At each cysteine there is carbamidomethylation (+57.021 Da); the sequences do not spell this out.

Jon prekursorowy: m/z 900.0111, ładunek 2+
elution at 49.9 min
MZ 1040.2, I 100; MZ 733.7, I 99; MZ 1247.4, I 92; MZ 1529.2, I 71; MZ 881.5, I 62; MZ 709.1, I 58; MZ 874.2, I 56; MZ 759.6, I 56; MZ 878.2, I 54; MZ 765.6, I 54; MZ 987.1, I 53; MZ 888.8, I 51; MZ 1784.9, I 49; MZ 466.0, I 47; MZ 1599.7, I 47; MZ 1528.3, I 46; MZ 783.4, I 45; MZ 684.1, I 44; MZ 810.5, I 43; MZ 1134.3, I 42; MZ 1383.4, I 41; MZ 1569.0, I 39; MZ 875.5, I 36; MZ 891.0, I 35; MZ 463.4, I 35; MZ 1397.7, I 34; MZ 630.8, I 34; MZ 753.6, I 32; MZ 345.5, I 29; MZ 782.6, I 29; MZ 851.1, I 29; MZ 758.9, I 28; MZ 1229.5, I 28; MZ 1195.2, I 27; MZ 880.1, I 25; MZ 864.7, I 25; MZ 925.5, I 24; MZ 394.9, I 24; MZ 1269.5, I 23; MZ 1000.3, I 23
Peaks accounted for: y8 874.2, y9 +I 987.1, y10 +F 1134.3, y11 +I 1247.4, y15 1599.7, b9 925.5, b10 +D 1040.2, b13 +EID 1397.7, y11-18 1229.5, parent-18^2 891.0
First choice: KAAPAIIFIDEIDAVGR
Probability: 99%
Mods: none; Calculated monoisotopic mass: 1797.9989 Da; Mass error: +4.9 ppm; Intensity explained: 29%; Cleavages seen: 7 of 16; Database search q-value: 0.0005; Protein: ATP-dependent zinc metalloprotease FtsH (ftsH, A0A2T5IPB1); Taxon: Trichococcus patagoniensis; Order taken from the database: K1-A2, A3-I6, E11-D13, A14-R17

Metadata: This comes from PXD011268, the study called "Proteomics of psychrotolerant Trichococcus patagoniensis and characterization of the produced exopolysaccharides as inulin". Source species: Trichococcus patagoniensis. Conditions of this sample: strain: DSM 18806T; material: cells; treatment: growth at 30 °C; extract: French press lysate, in-gel tryptic digest; fraction: gel slice a. Enzymatic digestion was performed using trypsin. Acquired on LTQ Orbitrap with CID. Expect fragment mass errors of up to 0.5 m/z.